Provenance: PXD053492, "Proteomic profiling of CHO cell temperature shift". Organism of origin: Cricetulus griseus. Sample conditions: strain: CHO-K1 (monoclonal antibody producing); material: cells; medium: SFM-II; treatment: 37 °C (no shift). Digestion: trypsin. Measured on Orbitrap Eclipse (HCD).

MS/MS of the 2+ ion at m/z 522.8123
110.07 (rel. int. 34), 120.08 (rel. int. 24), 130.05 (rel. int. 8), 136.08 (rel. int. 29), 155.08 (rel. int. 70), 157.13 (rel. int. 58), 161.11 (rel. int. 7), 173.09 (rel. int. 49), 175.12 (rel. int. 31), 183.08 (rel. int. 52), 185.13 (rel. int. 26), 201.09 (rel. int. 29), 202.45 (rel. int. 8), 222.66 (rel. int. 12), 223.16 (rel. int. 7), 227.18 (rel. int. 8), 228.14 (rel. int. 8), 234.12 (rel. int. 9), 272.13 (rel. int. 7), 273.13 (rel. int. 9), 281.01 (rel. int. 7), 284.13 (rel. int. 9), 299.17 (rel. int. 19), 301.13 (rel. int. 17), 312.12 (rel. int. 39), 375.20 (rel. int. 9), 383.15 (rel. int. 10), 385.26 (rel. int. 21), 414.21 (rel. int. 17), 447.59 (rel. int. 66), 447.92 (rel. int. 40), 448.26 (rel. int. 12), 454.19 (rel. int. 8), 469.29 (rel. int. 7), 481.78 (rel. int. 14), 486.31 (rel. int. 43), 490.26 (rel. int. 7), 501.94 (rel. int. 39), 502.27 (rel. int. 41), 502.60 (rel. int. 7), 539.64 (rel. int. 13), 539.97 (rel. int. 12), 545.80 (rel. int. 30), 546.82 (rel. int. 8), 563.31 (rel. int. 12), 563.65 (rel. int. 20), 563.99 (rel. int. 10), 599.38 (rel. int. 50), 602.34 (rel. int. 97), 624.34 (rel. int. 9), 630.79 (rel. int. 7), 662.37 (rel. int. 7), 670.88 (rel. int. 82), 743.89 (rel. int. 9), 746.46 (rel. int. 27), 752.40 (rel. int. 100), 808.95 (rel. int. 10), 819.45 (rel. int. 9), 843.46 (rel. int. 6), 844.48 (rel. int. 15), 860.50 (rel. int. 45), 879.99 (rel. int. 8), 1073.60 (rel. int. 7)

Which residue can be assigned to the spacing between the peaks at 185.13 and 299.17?
Taking the difference yields 114.04, in agreement with asparagine (N), residue mass 114.04.

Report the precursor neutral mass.
Multiplying (m/z − 1.00728) by 2 gives a neutral mass of 1043.610 Da.

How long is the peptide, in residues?
Residues: 9.

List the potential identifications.
ALNFLTPLR, 0.99

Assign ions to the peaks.
157.13 [a(2)], 599.38 [y(5)], 860.50 [y(7)], 175.12 [y(1)], 746.46 [y(6)], 185.13 [b(2)], 120.08 [imm F], 385.26 [y(3)], 299.17 [b(3)], 375.20 [int LNF], 843.46 [y(7)-NH3]

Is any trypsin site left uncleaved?
The peptide contains none.

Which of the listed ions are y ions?
y1, y3, y5, y6 and y7.

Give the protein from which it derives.
Endophilin-B1 (I79_023486, G3II25), residues 872 to 880; the same sequence is also encoded elsewhere (other genes: 5).